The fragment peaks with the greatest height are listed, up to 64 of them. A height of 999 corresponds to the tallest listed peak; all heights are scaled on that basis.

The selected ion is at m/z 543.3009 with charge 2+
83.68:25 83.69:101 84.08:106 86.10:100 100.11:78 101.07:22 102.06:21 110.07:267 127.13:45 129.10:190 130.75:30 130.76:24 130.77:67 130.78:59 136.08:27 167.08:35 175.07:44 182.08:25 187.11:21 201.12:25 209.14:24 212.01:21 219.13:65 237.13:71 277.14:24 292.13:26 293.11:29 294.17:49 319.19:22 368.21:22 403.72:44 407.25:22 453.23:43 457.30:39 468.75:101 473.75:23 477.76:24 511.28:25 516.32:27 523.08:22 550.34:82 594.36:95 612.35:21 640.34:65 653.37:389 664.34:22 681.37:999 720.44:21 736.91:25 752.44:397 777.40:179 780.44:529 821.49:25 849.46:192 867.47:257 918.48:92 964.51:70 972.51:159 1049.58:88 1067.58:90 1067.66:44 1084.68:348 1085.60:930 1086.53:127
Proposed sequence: HRLHHVSSL
P(correct): 99%
Elemental formula: C47H76N18O12; Precursor mass error: -1.6 ppm; Explained intensity: 60%; Source protein: WD repeat-containing protein 1 (WDR1, O75083); Location: 574-582; Organism: Homo sapiens; Measured neutral mass: 1084.587 Da; Order not fixed by the main ion series: H1-R2
Fragment matches: y2 219.13; b2 294.17; b3 407.25; b5 681.37; b6 780.44; b7 867.47; b8 2+ 477.76; y2-H2O 201.12; b2-NH3 277.14; b5-NH3 664.34; b7-H2O 849.46; b8-H2O 2+ 468.75; a5 653.37; a6 752.44; p 1085.60; imm(L/I) 86.10; imm(H) 110.07

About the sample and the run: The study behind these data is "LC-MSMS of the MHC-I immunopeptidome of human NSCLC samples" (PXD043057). The sample under study is from Homo sapiens. The sample: material: lung tumor tissue; clinical group: non-small cell lung carcinoma; extract: MHC class I immunoprecipitation (W6/32), eluted peptides. No protease was used to prepare these peptides. Spectra from orbitrap.